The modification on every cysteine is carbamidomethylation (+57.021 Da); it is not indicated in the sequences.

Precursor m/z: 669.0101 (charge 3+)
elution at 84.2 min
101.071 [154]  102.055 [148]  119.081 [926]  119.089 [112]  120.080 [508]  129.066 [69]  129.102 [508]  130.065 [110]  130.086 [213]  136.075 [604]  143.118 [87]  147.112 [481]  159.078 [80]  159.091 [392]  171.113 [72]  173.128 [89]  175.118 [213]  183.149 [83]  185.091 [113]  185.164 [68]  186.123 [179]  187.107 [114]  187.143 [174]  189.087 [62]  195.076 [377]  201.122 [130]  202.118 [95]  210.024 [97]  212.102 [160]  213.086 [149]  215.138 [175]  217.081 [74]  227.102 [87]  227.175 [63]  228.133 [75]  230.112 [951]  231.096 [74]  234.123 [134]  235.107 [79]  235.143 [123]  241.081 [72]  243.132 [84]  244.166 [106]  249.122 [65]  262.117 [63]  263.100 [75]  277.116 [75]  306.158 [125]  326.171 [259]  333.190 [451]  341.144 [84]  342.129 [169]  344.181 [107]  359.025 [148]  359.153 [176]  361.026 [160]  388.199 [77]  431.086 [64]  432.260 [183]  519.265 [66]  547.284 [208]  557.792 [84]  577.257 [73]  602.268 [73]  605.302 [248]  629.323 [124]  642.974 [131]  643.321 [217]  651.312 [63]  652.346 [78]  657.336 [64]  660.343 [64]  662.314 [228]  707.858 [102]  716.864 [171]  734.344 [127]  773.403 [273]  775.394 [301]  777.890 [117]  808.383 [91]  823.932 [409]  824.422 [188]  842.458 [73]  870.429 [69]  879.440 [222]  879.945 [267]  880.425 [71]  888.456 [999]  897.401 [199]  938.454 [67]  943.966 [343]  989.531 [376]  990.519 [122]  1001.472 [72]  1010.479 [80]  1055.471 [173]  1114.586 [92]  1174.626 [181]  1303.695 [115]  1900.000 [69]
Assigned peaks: 147.112 [y1 +K], 333.190 [y2 +W], 432.260 [y3 +V], 547.284 [y4 +D], 662.314 [y5 +D], 775.394 [y6 +I], 388.199 [y6++], 989.531 [y8 +TL], 1174.626 [y10 +GK], 1303.695 [y11 +E], 652.346 [y11++], 716.864 [y12++ +E], 773.403 [y13++ +L], 823.932 [y14++ +T], 888.456 [y15++ +E], 230.112 [b2 +TQ], 359.153 [b3 +E], 129.102 [y1-H2O], 130.086 [y1-NH3], 707.858 [y12-H2O++], 879.440 [y15-H2O++], 879.945 [y15-NH3++], 943.966 [y16-NH3++], 212.102 [b2-H2O], 213.086 [b2-NH3], 341.144 [b3-H2O], 342.129 [b3-NH3], 202.118 [a2], 186.123 [internal-GK], 187.143 [internal-TL-CO], 215.138 [internal-TL], 227.175 [internal-LI], 231.096 [internal-ET], 243.132 [internal-LE], 326.171 [internal-ETL-H2O], 344.181 [internal-ETL], 101.071 [imm. Q], 102.055 [imm. E], 159.091 [imm. W]
Suggested sequence: TQETLEEGKTLIDDVWK
Est. probability: 99%
Modifications: none
Molecular formula: C88H141N21O32
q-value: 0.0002
Species: Marchantia polymorpha

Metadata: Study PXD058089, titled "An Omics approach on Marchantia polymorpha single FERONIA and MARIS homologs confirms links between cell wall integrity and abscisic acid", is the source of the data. Source organism: Marchantia polymorpha. Sample conditions: run type: fraction series; material: thallus with rhizoids; pooled conditions: Tak-1, Tak-2, Mpfer-1, Mpmri-1; extract: strong cation exchange fractionation; fraction: SCX fraction 6. Digestion enzyme: trypsin. Recorded with HCD fragmentation (instrument: Q Exactive Plus).